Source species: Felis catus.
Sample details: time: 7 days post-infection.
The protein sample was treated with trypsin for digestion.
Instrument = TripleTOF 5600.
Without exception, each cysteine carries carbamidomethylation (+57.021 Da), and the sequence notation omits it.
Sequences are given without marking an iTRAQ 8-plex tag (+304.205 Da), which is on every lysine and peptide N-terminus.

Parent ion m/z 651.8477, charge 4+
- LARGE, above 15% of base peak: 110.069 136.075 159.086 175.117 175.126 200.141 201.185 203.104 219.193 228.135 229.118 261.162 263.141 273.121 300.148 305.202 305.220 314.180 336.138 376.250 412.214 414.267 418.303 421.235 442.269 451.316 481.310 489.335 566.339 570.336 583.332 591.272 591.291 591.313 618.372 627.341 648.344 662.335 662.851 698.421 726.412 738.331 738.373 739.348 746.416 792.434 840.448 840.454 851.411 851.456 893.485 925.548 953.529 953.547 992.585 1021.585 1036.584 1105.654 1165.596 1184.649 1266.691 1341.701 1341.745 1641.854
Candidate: HQGVNITETGLEGLLFGMLDR [99%]
PTMs: only the fixed ones
Monoisotopic mass: 2603.3684 Da
Error: -2.6 ppm
Intensity explained: 40%
Bonds covered: 12 of 20
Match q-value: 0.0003
Measured neutral mass: 2603.362 Da
Ion assignments:
| m/z | ion |
|---|---|
| 175.117 | y1 |
| 591.291 | y5 |
| 738.373 | y6 |
| 851.456 | y7 |
| 442.269 | b1 |
| 570.336 | b2 |
| 627.341 | b3 |
| 314.180 | b3++ |
| 726.412 | b4 |
| 840.454 | b5 |
| 953.547 | b6 |
| 1341.701 | b10 |
| 792.434 | b12++ |
| 273.121 | y2-NH3 |
| 412.214 | b5-NH3++ |
| 1036.584 | b7-H2O |
| 1266.691 | b9-H2O |
| 662.851 | b10-NH3++ |
| 698.421 | a4 |
| 925.548 | a6 |
| 336.138 | int. FGM |
| 110.069 | imm. H |